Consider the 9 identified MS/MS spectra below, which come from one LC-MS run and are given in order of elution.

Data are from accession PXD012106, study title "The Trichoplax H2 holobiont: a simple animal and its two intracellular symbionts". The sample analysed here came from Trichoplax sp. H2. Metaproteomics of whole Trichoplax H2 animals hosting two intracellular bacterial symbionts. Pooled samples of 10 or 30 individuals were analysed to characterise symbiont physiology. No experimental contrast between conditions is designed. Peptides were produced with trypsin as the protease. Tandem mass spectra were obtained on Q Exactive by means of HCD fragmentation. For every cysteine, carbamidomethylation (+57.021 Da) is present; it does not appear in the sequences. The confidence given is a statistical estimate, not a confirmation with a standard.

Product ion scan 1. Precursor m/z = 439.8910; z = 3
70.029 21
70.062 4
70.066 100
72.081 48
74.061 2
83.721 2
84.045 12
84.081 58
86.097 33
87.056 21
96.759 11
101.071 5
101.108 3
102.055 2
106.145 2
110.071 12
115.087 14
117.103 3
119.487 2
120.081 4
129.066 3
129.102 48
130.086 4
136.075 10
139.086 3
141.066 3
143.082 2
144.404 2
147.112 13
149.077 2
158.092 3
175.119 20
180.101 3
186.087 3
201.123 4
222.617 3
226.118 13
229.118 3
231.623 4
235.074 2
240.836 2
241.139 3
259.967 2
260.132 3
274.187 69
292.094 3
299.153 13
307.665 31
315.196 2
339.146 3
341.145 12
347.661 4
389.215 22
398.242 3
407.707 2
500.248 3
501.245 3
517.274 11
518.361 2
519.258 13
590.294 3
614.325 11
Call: KVSM(+15.99)GANPQDVR - 0.99
Error: +0.4 ppm
Intensity explained: 68%
Bond coverage: 8 of 11
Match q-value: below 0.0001
Measured neutral mass: 1316.651 Da
Peak labels: {"y1": 175.119, "y2": 274.187, "y3": 389.215, "y4": 517.274, "y5": 614.325, "y5++": 307.665, "b4++": 231.623, "b5": 519.258, "b5++": 260.132, "b6": 590.294, "y1-NH3": 158.092, "y4-NH3": 500.248, "y5-NH3++": 299.153, "b4-CH4SO": 398.242, "b4-H2O++": 222.617, "b5-H2O": 501.245, "a1": 101.108, "int. GA": 129.066, "int. AN": 186.087, "int. PQ": 226.118, "int. SM(+15.99)": 235.074, "int. SM(+15.99)G": 292.094, "int. PQD": 341.145, "imm(P)": 70.066, "imm(V)": 72.081, "imm(Q-NH3)": 84.045, "imm(K-NH3)": 84.081, "imm(N)": 87.056, "imm(Q)": 101.071}

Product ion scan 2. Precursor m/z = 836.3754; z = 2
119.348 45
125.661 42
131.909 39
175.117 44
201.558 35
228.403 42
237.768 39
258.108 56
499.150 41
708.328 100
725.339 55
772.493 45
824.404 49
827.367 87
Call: QEPYESNVHGNQNR - 0.90
Error: -2.1 ppm
Intensity explained: 54%
Bond coverage: 4 of 13
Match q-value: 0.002
Measured neutral mass: 1670.736 Da
Peak labels: {"y1": 175.117, "y6": 725.339, "y7": 824.404, "b2": 258.108, "y6-NH3": 708.328, "p-H2O++": 827.367}

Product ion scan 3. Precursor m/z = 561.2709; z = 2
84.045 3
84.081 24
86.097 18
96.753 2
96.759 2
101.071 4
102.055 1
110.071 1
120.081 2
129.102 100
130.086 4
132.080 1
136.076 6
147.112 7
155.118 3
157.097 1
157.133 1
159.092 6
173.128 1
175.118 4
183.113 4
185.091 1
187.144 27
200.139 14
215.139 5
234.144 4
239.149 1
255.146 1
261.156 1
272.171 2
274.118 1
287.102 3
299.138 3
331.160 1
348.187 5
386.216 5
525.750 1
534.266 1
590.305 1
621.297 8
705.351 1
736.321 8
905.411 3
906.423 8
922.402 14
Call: AKWDSWNSK - 0.99
Error: -2.6 ppm
Intensity explained: 65%
Bond coverage: 8 of 8
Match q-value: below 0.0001
Measured neutral mass: 1120.527 Da
Peak labels: {"y1": 147.112, "y2": 234.144, "y3": 348.187, "y4": 534.266, "y5": 621.297, "y6": 736.321, "y7": 922.402, "y8++": 525.750, "b2": 200.139, "b3": 386.216, "y1-H2O": 129.102, "y1-NH3": 130.086, "y3-NH3": 331.160, "b2-NH3": 183.113, "imm(K-NH3)": 84.081, "imm(W)": 159.092}

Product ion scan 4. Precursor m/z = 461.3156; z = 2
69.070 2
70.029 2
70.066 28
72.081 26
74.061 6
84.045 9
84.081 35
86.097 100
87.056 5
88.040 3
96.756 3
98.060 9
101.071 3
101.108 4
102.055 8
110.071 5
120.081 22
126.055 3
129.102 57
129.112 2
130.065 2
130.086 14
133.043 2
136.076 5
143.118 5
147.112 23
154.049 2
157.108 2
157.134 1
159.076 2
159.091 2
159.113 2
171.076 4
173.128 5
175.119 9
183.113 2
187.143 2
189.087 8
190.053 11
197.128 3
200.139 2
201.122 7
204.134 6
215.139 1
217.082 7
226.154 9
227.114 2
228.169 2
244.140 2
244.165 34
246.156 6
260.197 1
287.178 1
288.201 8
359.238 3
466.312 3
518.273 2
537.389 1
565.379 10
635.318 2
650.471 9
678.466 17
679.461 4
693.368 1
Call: RPVLVLPK - 0.95
Error: -0.5 ppm
Intensity explained: 66%
Bond coverage: 4 of 7
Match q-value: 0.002
Measured neutral mass: 920.617 Da
Peak labels: {"y1": 147.112, "y2": 244.165, "b4": 466.312, "b5": 565.379, "b6": 678.466, "y1-H2O": 129.102, "y1-NH3": 130.086, "y2-H2O": 226.154, "a1": 129.112, "a5": 537.389, "a6": 650.471, "int. PV": 197.128, "imm(P)": 70.066, "imm(V)": 72.081, "imm(K-NH3)": 84.081, "imm(L/I)": 86.097, "imm(K)": 101.108}

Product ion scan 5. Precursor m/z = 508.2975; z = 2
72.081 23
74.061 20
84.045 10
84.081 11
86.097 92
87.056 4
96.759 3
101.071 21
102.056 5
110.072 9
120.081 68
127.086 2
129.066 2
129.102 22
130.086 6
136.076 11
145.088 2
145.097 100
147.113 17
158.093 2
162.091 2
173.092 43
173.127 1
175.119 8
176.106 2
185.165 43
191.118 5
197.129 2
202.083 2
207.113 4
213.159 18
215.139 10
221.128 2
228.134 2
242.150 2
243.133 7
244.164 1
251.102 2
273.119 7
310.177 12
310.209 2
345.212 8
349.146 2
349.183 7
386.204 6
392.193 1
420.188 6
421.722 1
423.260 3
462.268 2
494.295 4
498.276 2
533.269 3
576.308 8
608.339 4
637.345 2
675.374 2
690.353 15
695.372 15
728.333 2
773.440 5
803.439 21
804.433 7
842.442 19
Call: LVINNLSSR - 0.99
Error: -1.7 ppm
Intensity explained: 33%
Bond coverage: 6 of 8
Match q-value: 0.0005
Measured neutral mass: 1014.580 Da
Peak labels: {"y1": 175.119, "y3": 349.183, "y4": 462.268, "y5": 576.308, "y6": 690.353, "y7": 803.439, "b2": 213.159, "y1-NH3": 158.093, "b4-NH3": 423.260, "a2": 185.165, "imm(V)": 72.081, "imm(L/I)": 86.097, "imm(N)": 87.056}
Looks chimeric with: TAFSNALYK/2 at m/z 507.77, with y1 147.113, b2 173.092, y2 310.177, y4 494.295, y5 608.339, y6 695.372, y7 842.442

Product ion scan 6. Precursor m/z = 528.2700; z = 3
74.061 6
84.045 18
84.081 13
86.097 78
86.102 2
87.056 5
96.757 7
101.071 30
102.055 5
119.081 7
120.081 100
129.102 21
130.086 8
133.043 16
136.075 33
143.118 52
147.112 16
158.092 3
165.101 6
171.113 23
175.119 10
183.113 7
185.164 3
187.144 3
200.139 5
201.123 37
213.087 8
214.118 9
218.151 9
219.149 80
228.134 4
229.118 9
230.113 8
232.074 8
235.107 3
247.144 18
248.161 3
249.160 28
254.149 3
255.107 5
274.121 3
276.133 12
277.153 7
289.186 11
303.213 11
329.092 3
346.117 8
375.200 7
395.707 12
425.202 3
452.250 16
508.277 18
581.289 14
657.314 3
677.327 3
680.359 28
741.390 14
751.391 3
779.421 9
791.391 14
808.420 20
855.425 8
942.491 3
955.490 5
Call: GLVNACINPDPEKR - 0.90
Error: -3.3 ppm
Intensity explained: 28%
Bond coverage: 6 of 13
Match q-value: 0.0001
Measured neutral mass: 1581.788 Da
Peak labels: {"y1": 175.119, "y2": 303.213, "y6": 741.390, "y7": 855.425, "y11++": 657.314, "b2": 171.113, "y1-NH3": 158.092, "a2": 143.118, "int. NAC": 346.117, "imm(E-H2O)": 84.045, "imm(K-NH3)": 84.081, "imm(L/I)": 86.097, "imm(N)": 87.056, "imm(E)": 102.055, "imm(C(cam))": 133.043}
Looks chimeric with: VFQVEYAAK/2 at m/z 527.78, with y1 147.112, y2 218.151, b2 247.144, y3 289.186, b3 375.200, y4 452.250, y5 581.289, y6 680.359, y7 808.420, y8 955.490

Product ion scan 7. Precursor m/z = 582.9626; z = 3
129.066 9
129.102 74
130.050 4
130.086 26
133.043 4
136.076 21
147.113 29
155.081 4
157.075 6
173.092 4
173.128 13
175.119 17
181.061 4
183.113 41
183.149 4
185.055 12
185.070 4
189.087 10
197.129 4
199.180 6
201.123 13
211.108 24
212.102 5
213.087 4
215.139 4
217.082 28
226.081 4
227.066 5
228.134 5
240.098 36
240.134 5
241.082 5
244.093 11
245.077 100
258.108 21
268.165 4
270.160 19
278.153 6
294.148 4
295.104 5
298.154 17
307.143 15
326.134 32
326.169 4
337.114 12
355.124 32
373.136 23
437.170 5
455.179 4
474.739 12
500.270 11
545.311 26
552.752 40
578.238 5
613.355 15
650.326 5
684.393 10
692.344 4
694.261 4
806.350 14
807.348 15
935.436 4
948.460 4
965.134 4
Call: KEIEIAQNEM(+15.99)PGLMK - 0.99
Error: -1.8 ppm
Intensity explained: 23%
Bond coverage: 8 of 14
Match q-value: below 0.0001
Measured neutral mass: 1745.866 Da
Peak labels: {"y1": 147.113, "y2": 278.153, "y5": 545.311, "y6": 692.344, "y8": 935.436, "b4": 500.270, "b5": 613.355, "b6": 684.393, "y1-H2O": 129.102, "y1-NH3": 130.086, "b2-H2O": 240.134}

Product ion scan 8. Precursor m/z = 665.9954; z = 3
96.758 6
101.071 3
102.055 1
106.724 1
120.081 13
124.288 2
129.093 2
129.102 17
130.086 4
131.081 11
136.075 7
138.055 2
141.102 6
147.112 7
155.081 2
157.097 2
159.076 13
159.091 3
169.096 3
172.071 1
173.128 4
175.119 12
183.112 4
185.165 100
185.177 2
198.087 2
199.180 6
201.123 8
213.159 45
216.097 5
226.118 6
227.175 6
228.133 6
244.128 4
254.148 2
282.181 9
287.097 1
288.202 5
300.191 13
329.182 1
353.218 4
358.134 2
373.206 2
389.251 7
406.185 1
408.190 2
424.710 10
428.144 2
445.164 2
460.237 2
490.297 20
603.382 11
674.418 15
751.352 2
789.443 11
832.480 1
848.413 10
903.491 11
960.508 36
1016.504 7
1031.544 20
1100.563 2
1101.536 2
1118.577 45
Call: INTTSSFQTPAPGAYSPEK - 0.90
Error: +2.9 ppm
Intensity explained: 16%
Bond coverage: 8 of 18
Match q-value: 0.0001
Measured neutral mass: 1994.964 Da
Peak labels: {"y1": 147.112, "y3": 373.206, "y4": 460.237, "y8": 848.413, "y8++": 424.710, "y10": 1016.504, "b2": 228.133, "b3": 329.182, "b7": 751.352, "y1-H2O": 129.102, "y1-NH3": 130.086, "imm(Q)": 101.071, "imm(E)": 102.055, "imm(F)": 120.081, "imm(Y)": 136.075}
Looks chimeric with: VLSAGNDALTTLR/2 at m/z 665.87, with y1 175.119, b2 213.159, y2 288.202, b3 300.191, y3 389.251, y4 490.297, y5 603.382, y6 674.418, y7 789.443, y8 903.491, y9 960.508, y10 1031.544, y11 1118.577

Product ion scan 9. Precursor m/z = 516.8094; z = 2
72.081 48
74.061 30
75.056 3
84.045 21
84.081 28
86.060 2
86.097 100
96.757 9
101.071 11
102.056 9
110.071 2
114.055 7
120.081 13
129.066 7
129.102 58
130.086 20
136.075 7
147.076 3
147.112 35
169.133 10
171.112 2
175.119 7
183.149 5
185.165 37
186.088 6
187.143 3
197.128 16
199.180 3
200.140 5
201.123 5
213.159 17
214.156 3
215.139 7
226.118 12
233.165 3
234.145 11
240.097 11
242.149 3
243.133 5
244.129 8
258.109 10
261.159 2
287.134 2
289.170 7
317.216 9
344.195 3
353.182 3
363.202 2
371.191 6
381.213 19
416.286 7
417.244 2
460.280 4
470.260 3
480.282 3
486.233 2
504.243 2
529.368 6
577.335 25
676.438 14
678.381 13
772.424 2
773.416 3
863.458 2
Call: (+42.01)-ADKFIVGLK - 0.99
Error: +2.6 ppm
Intensity explained: 48%
Bond coverage: 7 of 8
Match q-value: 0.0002
Measured neutral mass: 1031.604 Da
Peak labels: {"y1": 147.112, "y3": 317.216, "y4": 416.286, "y5": 529.368, "y6": 676.438, "y8++": 460.280, "b1": 114.055, "b4": 504.243, "b7": 773.416, "y1-H2O": 129.102, "y1-NH3": 130.086, "b4-H2O": 486.233, "a1": 86.060, "imm(V)": 72.081, "imm(K-NH3)": 84.081, "imm(L/I)": 86.097, "imm(F)": 120.081}
Looks chimeric with: VLEQLTGQTPVFSK/3 at m/z 516.29, with b2 213.159, y2 234.145, y3 381.213, b4 470.260, y4 480.282, y5 577.335, y6 678.381, y8 863.458